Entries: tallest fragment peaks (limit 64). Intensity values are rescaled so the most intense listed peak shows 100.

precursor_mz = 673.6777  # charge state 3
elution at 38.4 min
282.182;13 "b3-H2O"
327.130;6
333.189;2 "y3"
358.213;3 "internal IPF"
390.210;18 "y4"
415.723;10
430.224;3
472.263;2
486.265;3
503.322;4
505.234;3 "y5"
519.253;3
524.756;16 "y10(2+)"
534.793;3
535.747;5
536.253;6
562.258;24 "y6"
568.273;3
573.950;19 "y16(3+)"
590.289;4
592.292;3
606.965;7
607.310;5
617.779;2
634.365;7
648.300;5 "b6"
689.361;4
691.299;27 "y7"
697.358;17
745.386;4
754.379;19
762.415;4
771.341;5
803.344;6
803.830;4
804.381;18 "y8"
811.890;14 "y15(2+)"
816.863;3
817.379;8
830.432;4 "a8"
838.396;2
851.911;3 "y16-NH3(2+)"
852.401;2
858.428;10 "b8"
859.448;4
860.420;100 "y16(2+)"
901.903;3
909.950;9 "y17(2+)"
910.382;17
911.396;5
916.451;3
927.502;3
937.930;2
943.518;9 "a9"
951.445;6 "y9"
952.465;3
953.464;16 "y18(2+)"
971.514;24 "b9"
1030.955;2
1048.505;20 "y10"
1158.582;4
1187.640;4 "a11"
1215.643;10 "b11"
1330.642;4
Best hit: LSVPDNPIIPFIEGDGTGR + a sodium ion in place of a proton (+21.982 Da) (site open) [highly likely]
Species: Myxococcus xanthus | Neutral mass: 2018.011 Da

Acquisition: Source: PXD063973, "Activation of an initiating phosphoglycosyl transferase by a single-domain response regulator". The sample analysed here came from Myxococcus xanthus DK 1622. Conditions of this sample: strain: DK1622 background; material: cells. Proteolytic enzyme: trypsin. Acquired on Orbitrap Exploris 480 with HCD.